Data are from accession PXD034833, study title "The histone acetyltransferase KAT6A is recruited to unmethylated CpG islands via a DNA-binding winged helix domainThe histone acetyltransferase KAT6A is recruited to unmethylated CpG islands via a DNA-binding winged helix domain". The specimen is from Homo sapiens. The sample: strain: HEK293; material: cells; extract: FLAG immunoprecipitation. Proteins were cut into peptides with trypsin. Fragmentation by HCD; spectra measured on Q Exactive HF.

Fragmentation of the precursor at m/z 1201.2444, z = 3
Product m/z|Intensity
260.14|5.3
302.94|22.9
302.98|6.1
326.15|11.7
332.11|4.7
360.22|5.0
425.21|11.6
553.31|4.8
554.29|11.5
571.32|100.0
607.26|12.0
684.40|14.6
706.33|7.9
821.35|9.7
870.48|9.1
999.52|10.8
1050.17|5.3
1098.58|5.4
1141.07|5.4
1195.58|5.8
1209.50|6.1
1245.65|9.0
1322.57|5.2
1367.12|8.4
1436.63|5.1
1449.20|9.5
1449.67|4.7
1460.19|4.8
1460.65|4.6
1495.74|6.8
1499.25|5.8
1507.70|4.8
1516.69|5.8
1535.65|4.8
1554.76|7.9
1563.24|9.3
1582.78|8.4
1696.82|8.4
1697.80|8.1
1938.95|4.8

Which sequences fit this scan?
1) MSMKEVDEQMLNVQNKNSSYFVEWIPNNVK [0.99]

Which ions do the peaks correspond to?
260.14 int MK, 326.15 int PNN, 332.11 b3-18, 360.22 y3, 425.21 int PNNV, 554.29 y5-17, 571.32 y5, 607.26 b5, 684.40 y6, 706.33 b6, 821.35 b7, 870.48 y7, 999.52 y8, 1098.58 y9, 1195.58 precursor-17^3, 1209.50 b10, 1245.65 y10, 1322.57 b11, 1436.63 b12, 1495.74 y12, 1507.70 b25-17^2, 1582.78 y13, 1696.82 y14, 1938.95 y16

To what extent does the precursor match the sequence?
Calculated m/z 1201.2423 implies an error of +1.7 ppm.